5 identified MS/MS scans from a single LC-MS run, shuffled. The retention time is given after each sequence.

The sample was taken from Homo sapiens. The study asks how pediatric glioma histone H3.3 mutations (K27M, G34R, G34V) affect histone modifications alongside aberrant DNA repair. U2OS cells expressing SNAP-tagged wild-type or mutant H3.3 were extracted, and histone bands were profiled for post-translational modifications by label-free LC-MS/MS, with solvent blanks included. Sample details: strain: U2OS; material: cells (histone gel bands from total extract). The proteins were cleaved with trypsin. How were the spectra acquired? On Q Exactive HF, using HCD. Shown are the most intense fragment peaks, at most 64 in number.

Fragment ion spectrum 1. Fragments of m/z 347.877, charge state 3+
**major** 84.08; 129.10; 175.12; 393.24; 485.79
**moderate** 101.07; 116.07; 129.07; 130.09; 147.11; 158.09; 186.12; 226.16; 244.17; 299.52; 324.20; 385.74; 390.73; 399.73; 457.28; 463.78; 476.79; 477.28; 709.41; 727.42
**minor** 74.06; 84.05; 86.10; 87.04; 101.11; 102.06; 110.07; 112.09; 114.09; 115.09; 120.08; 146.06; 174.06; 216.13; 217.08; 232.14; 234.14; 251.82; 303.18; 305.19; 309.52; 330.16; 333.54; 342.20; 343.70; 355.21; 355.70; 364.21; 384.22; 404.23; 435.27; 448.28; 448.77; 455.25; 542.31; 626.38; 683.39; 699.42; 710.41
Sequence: AGKVRGQTPK - almost certain
Peak assignments: y9²⁺ at 485.79; y1-H2O at 129.10; immonium K-NH3 at 84.08; y7²⁺ at 393.24; y2 at 244.17; y8²⁺ at 457.28; y9³⁺ at 324.20; y1 at 147.11; y9-NH3²⁺ at 477.28; y9-H2O²⁺ at 476.79; b2 at 129.07; b8²⁺ at 399.73; a2 at 101.07; y2-H2O at 226.16; b8-H2O²⁺ at 390.73; int(GK) at 186.12; y1-NH3 at 130.09; y1²⁺ at 74.06; y8-H2O²⁺ at 448.28; prec-NH3³⁺ at 342.20; immonium K at 101.11; immonium R-NH3 at 112.09; y6²⁺ at 343.70; immonium Q-NH3 at 84.05; y8-NH3²⁺ at 448.77; b3-H2O²⁺ at 120.08
Retention time: 23.5 min

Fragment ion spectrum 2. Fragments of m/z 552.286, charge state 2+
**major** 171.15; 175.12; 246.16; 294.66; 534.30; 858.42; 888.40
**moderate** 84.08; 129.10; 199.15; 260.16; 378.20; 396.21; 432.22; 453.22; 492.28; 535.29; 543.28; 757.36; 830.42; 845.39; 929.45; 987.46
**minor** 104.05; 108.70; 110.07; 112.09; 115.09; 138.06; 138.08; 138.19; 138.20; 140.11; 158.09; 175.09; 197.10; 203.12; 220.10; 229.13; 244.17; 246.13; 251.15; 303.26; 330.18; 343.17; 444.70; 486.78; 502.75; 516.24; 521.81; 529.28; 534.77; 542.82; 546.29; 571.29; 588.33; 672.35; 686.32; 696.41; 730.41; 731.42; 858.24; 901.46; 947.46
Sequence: VVMADRGEAR - almost certain
Peak assignments: y2 at 246.16; y5²⁺ at 294.66; b8 at 858.42; a2 at 171.15; y8-NH3 at 888.40; y1 at 175.12; b2 at 199.15; y7-NH3 at 757.36; a8 at 830.42; b9 at 929.45; y4 at 432.22; prec-H2O²⁺ at 543.28; y8²⁺ at 453.22; y9-NH3 at 987.46; immonium R-NH3 at 112.09; y9²⁺ at 502.75; immonium M at 104.05; y8-NH3²⁺ at 444.70; y6-NH3 at 686.32; b3 at 330.18; y5 at 588.33; y1-NH3 at 158.09; b6 at 672.35; a9 at 901.46; y6-H2O²⁺ at 343.17; y5-NH3 at 571.29; y2-NH3 at 229.13
Retention time: 29.0 min

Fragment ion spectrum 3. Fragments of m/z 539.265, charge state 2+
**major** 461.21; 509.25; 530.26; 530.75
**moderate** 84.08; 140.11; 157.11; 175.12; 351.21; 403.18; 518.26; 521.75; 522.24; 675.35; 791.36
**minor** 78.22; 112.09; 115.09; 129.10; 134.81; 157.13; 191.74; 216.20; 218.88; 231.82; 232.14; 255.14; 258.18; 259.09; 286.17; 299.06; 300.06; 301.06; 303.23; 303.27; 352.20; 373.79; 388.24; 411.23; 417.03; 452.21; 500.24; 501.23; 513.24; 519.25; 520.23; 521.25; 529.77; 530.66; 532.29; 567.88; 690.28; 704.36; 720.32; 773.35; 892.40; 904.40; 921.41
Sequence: RMDASERGR - highly likely
Peak assignments: prec-NH3²⁺ at 530.75; prec-H2O²⁺ at 530.26; y8²⁺ at 461.21; b3 at 403.18; y1-H2O at 157.11; y1 at 175.12; y6 at 675.35; b6 at 690.28; y8 at 921.41; y2 at 232.14; b8²⁺ at 452.21; immonium R-NH3 at 112.09; y3 at 388.24; y7-NH3 at 773.35; y8-NH3 at 904.40
Retention time: 23.9 min

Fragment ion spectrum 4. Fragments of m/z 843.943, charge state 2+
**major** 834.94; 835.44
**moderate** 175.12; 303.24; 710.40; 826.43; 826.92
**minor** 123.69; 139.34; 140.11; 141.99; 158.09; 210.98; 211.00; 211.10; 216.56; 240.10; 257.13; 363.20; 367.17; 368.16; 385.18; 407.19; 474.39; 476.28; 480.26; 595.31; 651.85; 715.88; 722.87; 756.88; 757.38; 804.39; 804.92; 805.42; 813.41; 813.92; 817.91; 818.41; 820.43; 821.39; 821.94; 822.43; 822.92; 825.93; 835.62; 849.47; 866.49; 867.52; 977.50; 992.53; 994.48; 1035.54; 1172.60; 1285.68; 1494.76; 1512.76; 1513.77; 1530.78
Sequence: QQQLHGERPHLTSR - almost certain
Peak assignments: prec-NH3²⁺ at 835.44; prec-H2O²⁺ at 834.94; y6 at 710.40; y1 at 175.12; y9-NH3 at 1035.54; y10-NH3 at 1172.60; y10²⁺ at 595.31; b3-NH3 at 368.16; b2 at 257.13; y7 at 866.49; y11-NH3 at 1285.68; b13-H2O at 1494.76; y7-NH3 at 849.47; b3-H2O at 367.17; b3 at 385.18; y12²⁺ at 715.88; b13 iso1 at 1513.77; b13 at 1512.76; b7 at 821.39; y11²⁺ at 651.85; b13²⁺ at 756.88; b4-H2O at 480.26; y3 at 363.20; y4 at 476.28; b2-NH3 at 240.10; y1-NH3 at 158.09
Retention time: 32.0 min

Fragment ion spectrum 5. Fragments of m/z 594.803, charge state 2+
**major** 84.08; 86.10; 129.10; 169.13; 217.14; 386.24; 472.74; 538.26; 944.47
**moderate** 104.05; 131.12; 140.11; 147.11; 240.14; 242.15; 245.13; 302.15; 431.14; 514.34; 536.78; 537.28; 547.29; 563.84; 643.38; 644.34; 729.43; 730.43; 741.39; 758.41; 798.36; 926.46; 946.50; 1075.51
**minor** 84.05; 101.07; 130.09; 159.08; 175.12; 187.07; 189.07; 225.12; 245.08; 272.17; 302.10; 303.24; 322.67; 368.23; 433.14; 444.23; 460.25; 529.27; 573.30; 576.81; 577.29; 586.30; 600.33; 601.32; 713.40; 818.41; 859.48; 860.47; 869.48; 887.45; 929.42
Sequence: LMGEDEKPAAK - almost certain
Peak assignments: a2 at 217.14; y9 at 944.47; y4 at 386.24; immonium L/I at 86.10; y1-H2O at 129.10; y10²⁺ at 538.26; y9²⁺ at 472.74; immonium K-NH3 at 84.08; y7 at 758.41; b2 at 245.13; y10 at 1075.51; y6 at 643.38; y1 at 147.11; y5 at 514.34; immonium M at 104.05; int(PAA) at 240.14; int(GEDE) at 431.14; y9-H2O at 926.46; b3 at 302.15; y4-H2O at 368.23; y8 at 887.45; int(GE) at 187.07; y1-NH3 at 130.09; int(GED) at 302.10; immonium E-H2O at 84.05; int(ED) at 245.08; int(MG) at 189.07; int(MGED) at 433.14; int(GE-CO) at 159.08; y8²⁺ at 444.23
Retention time: 30.9 min